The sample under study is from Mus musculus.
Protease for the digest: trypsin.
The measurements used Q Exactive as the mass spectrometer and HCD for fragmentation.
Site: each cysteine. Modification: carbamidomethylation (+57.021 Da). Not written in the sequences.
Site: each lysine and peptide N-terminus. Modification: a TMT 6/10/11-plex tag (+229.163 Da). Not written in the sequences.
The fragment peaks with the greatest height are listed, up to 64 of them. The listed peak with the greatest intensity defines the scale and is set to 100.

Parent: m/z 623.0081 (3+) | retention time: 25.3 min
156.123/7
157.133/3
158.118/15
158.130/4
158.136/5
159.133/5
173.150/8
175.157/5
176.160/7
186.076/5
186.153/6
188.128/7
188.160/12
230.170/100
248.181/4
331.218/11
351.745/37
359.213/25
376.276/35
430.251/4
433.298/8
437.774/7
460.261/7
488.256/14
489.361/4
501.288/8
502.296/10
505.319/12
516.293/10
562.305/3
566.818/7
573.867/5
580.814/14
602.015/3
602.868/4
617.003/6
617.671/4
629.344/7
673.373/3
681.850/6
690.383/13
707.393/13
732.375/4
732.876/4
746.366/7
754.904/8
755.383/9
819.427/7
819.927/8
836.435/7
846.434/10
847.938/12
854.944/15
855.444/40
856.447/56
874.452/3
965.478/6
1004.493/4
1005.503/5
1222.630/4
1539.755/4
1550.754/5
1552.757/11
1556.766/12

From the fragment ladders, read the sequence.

The precursor at m/z 623.0081, charge 3+, has a neutral mass of 1866.002 Da.

y fragments, read from the C-terminus, starting with one water and one proton (19.018):
y1 376.276: +357.258 = K(+229.16)
y2 505.319: +129.043 = E
y? 707.393: +202.074 = possibly A + M, or D + S (order not shown)
y? 836.435: +129.042 = E
y? 965.478: +129.043 = E
Final y -> MH+: 901.53 = a stretch that the mass alone does not identify

b series, reading in from the N-terminus, initial value a proton (1.007):
b1 359.213: +358.206 = E with the terminal +229.16
b2 488.256: +129.043 = E

Between the cleavages of b 488.256 and y 965.478, by the precursor mass: 414.28 = possibly G + K(+229.16) (order not shown)

Result: EE(414.28 Da)EE(202.074 Da)EK, incomplete where a mass is shown.

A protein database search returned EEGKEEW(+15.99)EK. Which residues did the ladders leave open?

- GK(+229.16): calculated 414.279, observed 414.28
- W(+15.99): calculated 202.074, observed 202.074
Calculated mass 1865.998 Da; observed 1866.002 Da.

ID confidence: 90%
Interpreted peaks: y1 376.276, y2 505.319, y3 707.393, y4 836.435, y5 965.478, y7(2+) 690.383, y8(2+) 754.904, b1 359.213, b2 488.256, b5(2+) 516.293, b6(2+) 580.814, b7(2+) 681.850, b8(2+) 746.366, a1 331.218, a2 460.261, p-18(3+) 617.003, internal EGKE 673.373, intact tag 230.170